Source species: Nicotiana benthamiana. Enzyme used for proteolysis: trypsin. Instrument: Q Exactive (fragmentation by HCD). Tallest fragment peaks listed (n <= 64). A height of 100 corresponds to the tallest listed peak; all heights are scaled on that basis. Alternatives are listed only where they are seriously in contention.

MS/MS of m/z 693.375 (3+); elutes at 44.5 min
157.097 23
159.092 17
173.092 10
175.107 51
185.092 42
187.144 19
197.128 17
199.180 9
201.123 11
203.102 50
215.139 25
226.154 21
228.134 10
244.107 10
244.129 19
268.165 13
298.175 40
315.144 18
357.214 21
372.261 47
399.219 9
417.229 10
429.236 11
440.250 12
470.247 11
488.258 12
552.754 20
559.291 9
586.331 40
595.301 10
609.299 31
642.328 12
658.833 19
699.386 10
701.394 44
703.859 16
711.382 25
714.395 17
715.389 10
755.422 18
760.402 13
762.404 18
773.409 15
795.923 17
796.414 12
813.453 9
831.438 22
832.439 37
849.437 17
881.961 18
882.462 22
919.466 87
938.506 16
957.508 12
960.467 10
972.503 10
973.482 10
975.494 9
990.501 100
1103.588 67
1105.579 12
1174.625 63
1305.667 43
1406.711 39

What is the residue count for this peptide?
It has 21 residues.

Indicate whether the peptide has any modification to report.
No, none.

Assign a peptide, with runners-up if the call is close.
TTLTAALTMALASMGNSAPKK - probable

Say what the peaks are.
990.501 = y10, 919.466 = y9, 1103.588 = y11, 1174.625 = y12, 175.107 = a2, 203.102 = b2, 372.261 = y3, 701.394 = y7, 1305.667 = y13, 185.092 = b2-H2O, 298.175 = b3-H2O, 1406.711 = y14, 832.439 = y8, 215.139 = internal TL, 831.438 = y17²⁺, 882.462 = y18²⁺ iso1, 226.154 = internal PK, 357.214 = internal LTAA, 187.144 = internal TL-CO, 244.129 = internal TAA, 881.961 = y18²⁺, 755.422 = b8-H2O, 795.923 = y16²⁺, 197.128 = internal TL-H2O, 938.506 = y19²⁺, 703.859 = y14²⁺, 760.402 = y15²⁺, 957.508 = b10-H2O, 173.092 = internal TA, 973.482 = y10-NH3, 399.219 = b4-H2O

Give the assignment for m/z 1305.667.
The peak at m/z 1305.667 comes from y13, that is, the last 13 residues (MALASMGNSAPKK), charge 1+.

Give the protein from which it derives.
Elongation factor TuA, chloroplastic (TUFA, Q40450, Nicotiana sylvestris), residues 95 to 115 (not unique: other genes encoding it, 3).